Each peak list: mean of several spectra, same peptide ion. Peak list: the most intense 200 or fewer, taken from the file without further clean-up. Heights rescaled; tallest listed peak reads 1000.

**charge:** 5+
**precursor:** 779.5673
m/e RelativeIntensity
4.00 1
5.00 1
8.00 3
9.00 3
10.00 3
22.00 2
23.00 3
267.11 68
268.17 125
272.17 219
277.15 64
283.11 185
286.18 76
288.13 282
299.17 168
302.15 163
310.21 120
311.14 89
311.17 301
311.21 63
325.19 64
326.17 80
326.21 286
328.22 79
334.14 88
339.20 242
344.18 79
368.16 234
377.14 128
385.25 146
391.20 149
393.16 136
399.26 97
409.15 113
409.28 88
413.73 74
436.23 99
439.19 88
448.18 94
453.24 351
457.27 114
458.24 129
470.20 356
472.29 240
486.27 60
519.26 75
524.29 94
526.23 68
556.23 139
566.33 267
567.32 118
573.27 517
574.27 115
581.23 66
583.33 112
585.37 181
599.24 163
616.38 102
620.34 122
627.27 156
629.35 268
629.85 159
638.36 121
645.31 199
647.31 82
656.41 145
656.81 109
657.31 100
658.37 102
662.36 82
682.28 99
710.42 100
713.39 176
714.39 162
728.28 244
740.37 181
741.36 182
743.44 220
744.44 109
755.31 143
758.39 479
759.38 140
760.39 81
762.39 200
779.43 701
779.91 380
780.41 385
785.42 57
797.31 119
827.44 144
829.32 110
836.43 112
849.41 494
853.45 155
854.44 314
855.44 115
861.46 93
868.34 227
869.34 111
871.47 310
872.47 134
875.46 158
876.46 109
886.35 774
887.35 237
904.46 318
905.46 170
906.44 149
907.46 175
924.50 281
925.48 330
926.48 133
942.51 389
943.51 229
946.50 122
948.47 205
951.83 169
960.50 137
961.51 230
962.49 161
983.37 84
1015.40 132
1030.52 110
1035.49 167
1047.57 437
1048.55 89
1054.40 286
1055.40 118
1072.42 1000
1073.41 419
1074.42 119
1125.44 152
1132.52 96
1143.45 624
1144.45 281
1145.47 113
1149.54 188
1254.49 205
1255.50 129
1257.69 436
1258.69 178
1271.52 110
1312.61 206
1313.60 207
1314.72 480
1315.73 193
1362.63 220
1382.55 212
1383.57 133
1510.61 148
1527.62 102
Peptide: GTFPQLNLAPVNFDALFMNYLQQQAGEGTEEHQDA [90%]
Modifications: none | Formula: C172H253N45O57S | Calculated monoisotopic mass: 3892.8003 Da | Share of listed intensity explained: 49% | Source protein: Protein-export protein SecB (secB, P0AG86) | Location: 121-155 | Protein's organism: Escherichia coli | Residues the ladder does not order: G1-N7, P10-L21, H32-A35
Annotation:
* 268.17 = int. APV
* 288.13 = b3-H2O
* 299.17 = int. NLA
* 311.17 = int. PVN
* 334.14 = int. FDA
* 339.20 = int. PQL
* 377.14 = int. NFD
* 391.20 = int. NYL
* 393.16 = int. FMN
* 409.15 = int. MNY
* 448.18 = int. NFDA
* 453.24 = int. PQLN
* 458.24 = int. PVNF
* 470.20 = y4
* 486.27 = int. FPQL
* 519.26 = int. NYLQ
* 566.33 = int. PQLNL
* 573.27 = int. PVNFD
* 574.27 = int. PVNFD 13C
* 581.23 = y5-H2O
* 599.24 = y5
* 728.28 = y6
* 740.37 = b7-H2O
* 741.36 = b7-NH3
* 755.31 = y14-H2O++
* 758.39 = b7
* 759.38 = b7 13C
* 760.39 = b7 13C2
* 829.32 = y7
* 853.45 = b8-H2O
* 854.44 = b8-NH3
* 855.44 = b8-NH3 13C
* 868.34 = y8-H2O
* 869.34 = y8-H2O 13C
* 871.47 = b8
* 872.47 = b8 13C
* 886.35 = y8
* 887.35 = y8 13C
* 924.50 = b9-H2O
* 925.48 = b9-NH3
* 926.48 = b9-NH3 13C
* 942.51 = b9
* 943.51 = b9 13C
* 1015.40 = y9
* 1054.40 = y10-H2O
* 1055.40 = y10-H2O 13C
* 1072.42 = y10
* 1073.41 = y10 13C
* 1074.42 = y10 13C2
* 1125.44 = y11-H2O
* 1143.45 = y11
* 1144.45 = y11 13C
* 1145.47 = y11 13C2
* 1254.49 = y12-NH3
* 1255.50 = y12-NH3 13C
* 1271.52 = y12
* 1382.55 = y13-NH3
* 1383.57 = y13-NH3 13C
* 1510.61 = y14-NH3
* 1527.62 = y14

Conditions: Sampled organism(s): Escherichia coli. Peptide fragmentation: HCD.